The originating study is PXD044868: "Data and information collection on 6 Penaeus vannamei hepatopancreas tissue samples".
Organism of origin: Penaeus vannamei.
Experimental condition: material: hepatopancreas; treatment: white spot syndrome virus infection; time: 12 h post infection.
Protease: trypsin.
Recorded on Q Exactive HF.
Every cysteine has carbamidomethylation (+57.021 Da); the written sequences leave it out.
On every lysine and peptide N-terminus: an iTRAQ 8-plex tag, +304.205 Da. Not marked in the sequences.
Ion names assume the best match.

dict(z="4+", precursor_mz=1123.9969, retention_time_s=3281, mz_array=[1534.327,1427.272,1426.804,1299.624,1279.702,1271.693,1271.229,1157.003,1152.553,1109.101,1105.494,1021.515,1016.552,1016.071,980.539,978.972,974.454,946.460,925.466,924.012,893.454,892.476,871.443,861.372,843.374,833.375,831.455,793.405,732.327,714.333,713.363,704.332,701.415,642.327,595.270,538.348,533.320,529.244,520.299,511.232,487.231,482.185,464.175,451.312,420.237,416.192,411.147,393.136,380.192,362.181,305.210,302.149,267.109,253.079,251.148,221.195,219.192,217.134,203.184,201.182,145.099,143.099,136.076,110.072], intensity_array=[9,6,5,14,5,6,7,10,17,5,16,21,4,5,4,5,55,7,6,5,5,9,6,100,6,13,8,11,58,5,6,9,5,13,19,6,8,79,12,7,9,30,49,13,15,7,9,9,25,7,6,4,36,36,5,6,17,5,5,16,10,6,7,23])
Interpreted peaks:
451.312 → y1 +K
925.466 → y6
843.374 → y12++
1157.003 → y18++
420.237 → b1 +D
533.320 → b2 +I
793.405 → b4 +ME
892.476 → b5 +V
1021.515 → b6 +E
362.181 → y3-NH3++
110.072 → imm H
136.076 → imm Y
305.210 → tag ion
Leading candidate: DIMEVEM(ox)FPFGNASYEPDGDGWSFTCQHGAGECK, 0.35 / DIMEVEMFPFGNASYEPDGDGW(ox)SFTCQHGAGECK, 0.25 / DIMEVEMFP(ox)FGNASYEPDGDGWSFTCQHGAGECK, 0.20 / DIMEVEMFPFGNASYEP(ox)DGDGWSFTCQHGAGECK, 0.05
Positional isomers that this scan does not fully resolve.
From protein: Gamma-interferon-inducible lysosomal thiol reductase (GILT, E5L4Q1); Residues: 53-86; Organism: Penaeus vannamei; Measured neutral mass: 4491.958 Da